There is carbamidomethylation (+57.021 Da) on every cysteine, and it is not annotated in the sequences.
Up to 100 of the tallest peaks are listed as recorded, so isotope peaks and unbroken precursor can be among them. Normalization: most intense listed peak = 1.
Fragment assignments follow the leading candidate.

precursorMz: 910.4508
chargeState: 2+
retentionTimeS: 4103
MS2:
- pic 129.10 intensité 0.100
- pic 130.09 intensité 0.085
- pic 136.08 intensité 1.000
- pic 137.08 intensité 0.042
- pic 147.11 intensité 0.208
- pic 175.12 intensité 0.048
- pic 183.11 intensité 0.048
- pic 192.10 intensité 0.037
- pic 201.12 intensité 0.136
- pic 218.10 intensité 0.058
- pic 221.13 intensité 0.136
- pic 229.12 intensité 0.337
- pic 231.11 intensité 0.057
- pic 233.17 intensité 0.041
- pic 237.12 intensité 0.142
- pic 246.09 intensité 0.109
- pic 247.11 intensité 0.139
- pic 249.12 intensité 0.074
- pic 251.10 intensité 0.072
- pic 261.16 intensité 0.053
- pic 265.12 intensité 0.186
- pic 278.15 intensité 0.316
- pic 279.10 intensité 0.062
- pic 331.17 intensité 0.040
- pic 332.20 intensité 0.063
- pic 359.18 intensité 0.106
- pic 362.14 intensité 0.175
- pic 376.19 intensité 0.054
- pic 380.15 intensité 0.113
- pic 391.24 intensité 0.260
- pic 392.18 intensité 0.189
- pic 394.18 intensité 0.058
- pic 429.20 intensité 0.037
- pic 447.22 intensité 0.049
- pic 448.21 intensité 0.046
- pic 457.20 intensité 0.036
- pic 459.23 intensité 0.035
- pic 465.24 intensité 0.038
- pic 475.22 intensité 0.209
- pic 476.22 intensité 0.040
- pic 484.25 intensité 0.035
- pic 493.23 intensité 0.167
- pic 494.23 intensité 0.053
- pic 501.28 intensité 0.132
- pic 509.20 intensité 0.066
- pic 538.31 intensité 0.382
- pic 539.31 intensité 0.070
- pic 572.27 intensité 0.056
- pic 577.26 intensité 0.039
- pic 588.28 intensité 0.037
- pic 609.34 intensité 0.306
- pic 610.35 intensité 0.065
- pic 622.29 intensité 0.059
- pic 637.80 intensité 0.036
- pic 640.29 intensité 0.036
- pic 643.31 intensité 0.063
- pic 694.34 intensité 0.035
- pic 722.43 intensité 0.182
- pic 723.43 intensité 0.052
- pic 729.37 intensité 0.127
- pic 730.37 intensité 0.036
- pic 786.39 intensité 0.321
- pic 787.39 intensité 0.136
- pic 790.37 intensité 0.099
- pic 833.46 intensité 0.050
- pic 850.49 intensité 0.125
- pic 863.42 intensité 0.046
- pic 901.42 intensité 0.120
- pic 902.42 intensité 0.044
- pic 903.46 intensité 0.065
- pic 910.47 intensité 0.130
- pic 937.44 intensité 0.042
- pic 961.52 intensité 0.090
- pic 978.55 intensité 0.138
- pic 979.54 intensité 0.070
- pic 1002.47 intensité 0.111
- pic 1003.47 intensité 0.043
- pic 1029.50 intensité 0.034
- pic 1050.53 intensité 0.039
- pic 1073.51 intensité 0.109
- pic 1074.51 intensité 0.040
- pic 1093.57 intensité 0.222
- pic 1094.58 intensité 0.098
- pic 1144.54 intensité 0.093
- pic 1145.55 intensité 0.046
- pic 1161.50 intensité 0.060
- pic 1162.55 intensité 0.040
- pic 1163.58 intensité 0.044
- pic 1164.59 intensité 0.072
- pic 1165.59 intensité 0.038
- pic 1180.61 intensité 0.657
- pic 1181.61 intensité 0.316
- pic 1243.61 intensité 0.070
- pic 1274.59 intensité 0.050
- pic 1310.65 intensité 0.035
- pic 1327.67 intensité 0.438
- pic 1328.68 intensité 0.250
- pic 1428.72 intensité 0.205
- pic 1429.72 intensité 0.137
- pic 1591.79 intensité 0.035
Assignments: 147.11 -> y1 +K | 278.15 -> y2 +M | 391.24 -> y3 +L | 538.31 -> y4 +F | 609.34 -> y5 +A | 722.43 -> y6 +L | 850.49 -> y7 +Q | 978.55 -> y8 +Q | 1093.57 -> y9 +D | 1180.61 -> y10 +S | 1327.67 -> y11 +F | 1428.72 -> y12 +T | 1591.79 -> y13 +Y | 229.12 -> b2 +LD | 392.18 -> b3 +Y | 493.23 -> b4 +T | 640.29 -> b5 +F | 129.10 -> y1-H2O | 130.09 -> y1-NH3 | 833.46 -> y7-NH3 | 961.52 -> y8-NH3 | 1163.58 -> y10-NH3 | 1310.65 -> y11-NH3 | 475.22 -> b4-H2O | 622.29 -> b5-H2O | 201.12 -> a2 | 465.24 -> a4 | 221.13 -> TF-CO internal | 231.11 -> TF-H2O internal | 233.17 -> FL-CO internal | 237.12 -> YT-CO internal | 247.11 -> YT-H2O internal | 249.12 -> TF internal | 251.10 -> DY-CO internal | 261.16 -> FL internal | 265.12 -> YT internal | 279.10 -> DY internal | 332.20 -> LAF internal | 362.14 -> DYT-H2O internal | 380.15 -> DYT internal | 136.08 -> immonium Y | 137.08 -> immonium Y isotope | 476.22 -> b4-H2O isotope | 494.23 -> b4 isotope | 539.31 -> y4 isotope | 610.35 -> y5 isotope | 723.43 -> y6 isotope | 979.54 -> y8 isotope | 1094.58 -> y9 isotope | 1181.61 -> y10 isotope | 1328.68 -> y11 isotope | 1429.72 -> y12 isotope
Leading candidate: LDYTFSDQQLAFLMK (0.99)
Formula: C84H126N18O25S
Calculated mass: 1818.8862 Da
Share of listed intensity explained: 72%
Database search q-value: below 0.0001
Protein: Aminopeptidase N (pepN, A0A6L9JHA6)
Position in protein: 542-556
Taxon: Photorhabdus laumondii
Order not shown by the fragments: L1-D2

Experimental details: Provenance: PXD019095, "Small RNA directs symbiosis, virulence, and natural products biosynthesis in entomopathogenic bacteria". The specimen is from Photorhabdus laumondii. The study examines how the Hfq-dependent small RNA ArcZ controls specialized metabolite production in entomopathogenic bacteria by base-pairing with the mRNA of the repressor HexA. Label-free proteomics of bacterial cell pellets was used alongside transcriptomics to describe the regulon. Enzymatic digestion was performed using trypsin. Instrument: Q Exactive.